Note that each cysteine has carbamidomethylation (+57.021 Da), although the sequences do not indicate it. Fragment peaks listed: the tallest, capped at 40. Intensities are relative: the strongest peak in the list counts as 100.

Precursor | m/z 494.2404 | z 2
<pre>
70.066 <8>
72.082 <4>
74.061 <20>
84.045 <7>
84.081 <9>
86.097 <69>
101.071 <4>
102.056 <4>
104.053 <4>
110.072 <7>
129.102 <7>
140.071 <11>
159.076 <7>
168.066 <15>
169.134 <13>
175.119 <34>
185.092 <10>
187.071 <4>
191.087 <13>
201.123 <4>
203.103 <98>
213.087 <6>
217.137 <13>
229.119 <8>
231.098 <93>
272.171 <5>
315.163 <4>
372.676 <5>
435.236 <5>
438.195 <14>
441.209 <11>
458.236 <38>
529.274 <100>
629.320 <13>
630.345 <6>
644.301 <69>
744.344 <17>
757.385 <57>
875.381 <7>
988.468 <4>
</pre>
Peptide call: TEIDAPADR
Confidence: confident, 99%
Alternatives: none in contention
Molecular formula: C40H66N12O17; Monoisotopic mass: 986.4669 Da; Cleavages seen: 5 of 8; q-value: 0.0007; Protein: Polyketide cyclase (SRIMR7_02440, A0ABY3YTB5); Position in protein: 13-21
Interpreted peaks: 70.066 imm. P | 74.061 a1 | 84.045 imm. E-H2O | 86.097 imm. L/I | 102.056 imm. E | 159.076 int DA-CO | 175.119 y1 | 187.071 int DA | 201.123 int ID-CO | 203.103 a2 | 213.087 b2-H2O | 229.119 int ID | 231.098 b2 | 441.209 y4-NH3 | 458.236 y4 | 529.274 y5 | 644.301 y6 | 757.385 y7

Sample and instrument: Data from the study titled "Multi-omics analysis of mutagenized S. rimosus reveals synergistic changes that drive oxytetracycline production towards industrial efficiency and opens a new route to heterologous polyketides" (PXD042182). The sample was prepared from Streptomyces rimosus subsp. rimosus. Conditions of this sample: material: cells. Digestion protease: trypsin. Spectrometer: Q Exactive HF. Fragment m/z values are singly charged equivalents where a charge could be assigned, and as recorded otherwise.